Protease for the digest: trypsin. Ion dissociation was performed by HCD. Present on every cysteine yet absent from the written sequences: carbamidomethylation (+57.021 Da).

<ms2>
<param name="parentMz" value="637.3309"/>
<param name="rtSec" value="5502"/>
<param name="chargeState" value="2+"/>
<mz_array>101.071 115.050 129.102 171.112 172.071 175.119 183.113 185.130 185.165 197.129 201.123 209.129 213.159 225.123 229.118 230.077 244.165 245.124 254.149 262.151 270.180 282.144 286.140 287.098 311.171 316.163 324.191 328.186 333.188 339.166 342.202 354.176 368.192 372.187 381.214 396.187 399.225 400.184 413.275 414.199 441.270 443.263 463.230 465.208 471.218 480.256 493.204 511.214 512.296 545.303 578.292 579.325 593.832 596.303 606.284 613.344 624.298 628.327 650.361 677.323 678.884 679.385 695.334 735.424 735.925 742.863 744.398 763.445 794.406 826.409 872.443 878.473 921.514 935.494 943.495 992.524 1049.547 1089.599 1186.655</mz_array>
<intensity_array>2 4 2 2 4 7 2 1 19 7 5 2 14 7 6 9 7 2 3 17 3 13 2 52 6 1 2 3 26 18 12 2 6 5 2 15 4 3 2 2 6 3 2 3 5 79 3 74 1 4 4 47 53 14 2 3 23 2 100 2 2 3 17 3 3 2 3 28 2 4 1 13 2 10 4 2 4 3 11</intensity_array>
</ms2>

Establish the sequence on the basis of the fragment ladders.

In neutral form, the 2+ precursor at m/z 637.3309 has a mass of 1272.647 Da.

y series, C-terminal end first, starting from the mass of water plus a proton (19.018):
y1 175.119: +156.101 = R
y2 262.151: +87.032 = S
y3 333.188: +71.037 = A
y4 480.256: +147.068 = F
y5 579.325: +99.069 = V
y6 650.361: +71.036 = A
y7 763.445: +113.084 = L/I
y8 878.473: +115.028 = D
y9 935.494: +57.021 = G
y10 992.524: +57.030 = G
How far from the last y ion to MH+? 281.13 = a gap, not read here

b series read N-terminus first; origin at a proton (1.007):
b ion 225.123: +224.116 = a gap, not read here
b ion 282.144: +57.021 = G
b ion 339.166: +57.022 = G
b ion 396.187: +57.021 = G
b ion 511.214: +115.027 = D
b ion 624.298: +113.084 = L/I
b ion 695.334: +71.036 = A
b ion 794.406: +99.072 = V

Together the steps give (224.116 Da)GGGDLAVFASR, with each open stretch written as its mass. I and L are not distinguished.

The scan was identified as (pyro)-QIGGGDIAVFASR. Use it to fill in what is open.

Gap 224.116 -> (pyro)-QI (224.116)
The peptide's calculated mass is 1272.646 Da.

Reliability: firm
Matched peaks: 650.36 is y6 | 480.26 is y4 | 511.21 is b6 | 287.10 is int. GGGD | 579.33 is y5 | 763.45 is y7 | 333.19 is y3 | 624.30 is b7 | 339.17 is b4 | 695.33 is b8 | 262.15 is y2 | 396.19 is b5 | 596.30 is a7 | 878.47 is y8 | 282.14 is b3 | 935.49 is y9 | 230.08 is int. GGD | 175.12 is y1 | 197.13 is a2 | 225.12 is b2 | 229.12 is int. DI | 311.17 is a4 | 368.19 is a5 | 201.12 is int. DI-CO | 115.05 is int. GG | 172.07 is int. GGG | 399.23 is int. DIAV | 493.20 is b6-H2O | 254.15 is a3 | 463.23 is y4-NH3 | 992.52 is y10 | 245.12 is y2-NH3 | 794.41 is b9 | 677.32 is b8-H2O | 101.07 is immonium Q | 628.33 is prec-H2O 2+ | 606.28 is b7-H2O | 286.14 is int. GDI | 171.11 is int. IG | 316.16 is y3-NH3 | 185.13 is int. IA